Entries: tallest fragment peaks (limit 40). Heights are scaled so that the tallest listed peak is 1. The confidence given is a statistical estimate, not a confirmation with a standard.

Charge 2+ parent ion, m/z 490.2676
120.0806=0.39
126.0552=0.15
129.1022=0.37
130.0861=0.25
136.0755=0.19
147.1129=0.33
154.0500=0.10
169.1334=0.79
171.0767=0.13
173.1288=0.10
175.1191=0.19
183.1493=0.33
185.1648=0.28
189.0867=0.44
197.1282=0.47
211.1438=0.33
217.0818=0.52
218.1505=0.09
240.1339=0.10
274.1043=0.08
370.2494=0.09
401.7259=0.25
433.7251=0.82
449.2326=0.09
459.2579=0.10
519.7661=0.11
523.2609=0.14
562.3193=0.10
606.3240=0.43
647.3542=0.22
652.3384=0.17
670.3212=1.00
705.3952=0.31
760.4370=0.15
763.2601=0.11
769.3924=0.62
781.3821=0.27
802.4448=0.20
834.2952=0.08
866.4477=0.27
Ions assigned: 147.1129 y1 +K, 218.1505 y2 +A, 523.2609 y5 +TM[Oxidation]G, 670.3212 y6 +F, 769.3924 y7 +V, 866.4477 y8 +P, 433.7251 y8++, 211.1438 b2 +LP, 129.1022 y1-H2O, 130.0861 y1-NH3, 459.2579 y5-CH4SO, 606.3240 y6-CH4SO, 705.3952 y7-CH4SO, 802.4448 y8-CH4SO, 401.7259 y8-CH4SO++, 183.1493 a2, 169.1334 int PV-CO, 197.1282 int PV, 120.0806 imm. F
Candidate: LPVFTM[Oxidation]GAK
Confidence: firm, 99%
Not ruled out: none
Formula: C45H74N10O12S | Order taken from the database: T5-G7

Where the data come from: The peptides result from digestion with trypsin. The instrument used was Q Exactive HF.